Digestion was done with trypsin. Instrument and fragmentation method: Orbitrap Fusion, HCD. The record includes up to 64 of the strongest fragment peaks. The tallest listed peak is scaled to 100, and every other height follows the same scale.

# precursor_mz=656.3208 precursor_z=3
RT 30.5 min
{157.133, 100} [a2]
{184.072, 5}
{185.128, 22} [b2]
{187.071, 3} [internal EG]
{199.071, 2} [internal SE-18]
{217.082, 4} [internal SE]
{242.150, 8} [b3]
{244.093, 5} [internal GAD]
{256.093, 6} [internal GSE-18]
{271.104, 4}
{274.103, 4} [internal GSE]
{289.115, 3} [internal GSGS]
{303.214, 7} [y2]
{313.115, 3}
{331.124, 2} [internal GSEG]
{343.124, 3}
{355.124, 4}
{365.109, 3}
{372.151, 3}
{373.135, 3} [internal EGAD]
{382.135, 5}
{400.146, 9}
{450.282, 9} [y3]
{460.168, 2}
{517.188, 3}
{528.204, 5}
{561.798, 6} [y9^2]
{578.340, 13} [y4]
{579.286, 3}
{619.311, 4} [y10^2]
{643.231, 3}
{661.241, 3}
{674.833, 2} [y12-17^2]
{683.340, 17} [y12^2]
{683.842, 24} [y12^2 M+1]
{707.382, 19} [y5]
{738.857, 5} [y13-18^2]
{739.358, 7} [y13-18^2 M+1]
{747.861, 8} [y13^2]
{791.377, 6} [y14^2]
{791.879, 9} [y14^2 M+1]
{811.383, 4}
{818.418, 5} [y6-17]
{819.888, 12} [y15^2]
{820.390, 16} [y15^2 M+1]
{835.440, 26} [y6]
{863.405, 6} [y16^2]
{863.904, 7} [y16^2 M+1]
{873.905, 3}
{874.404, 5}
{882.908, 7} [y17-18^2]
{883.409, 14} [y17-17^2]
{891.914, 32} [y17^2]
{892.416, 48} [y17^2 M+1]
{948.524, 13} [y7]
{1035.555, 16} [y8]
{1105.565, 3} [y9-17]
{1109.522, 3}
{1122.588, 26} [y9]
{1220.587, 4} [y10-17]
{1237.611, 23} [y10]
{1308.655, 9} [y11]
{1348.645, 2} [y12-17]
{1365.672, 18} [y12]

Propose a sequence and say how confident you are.
#1 AIGSGSEGADSSLQEQFRK, high, 99%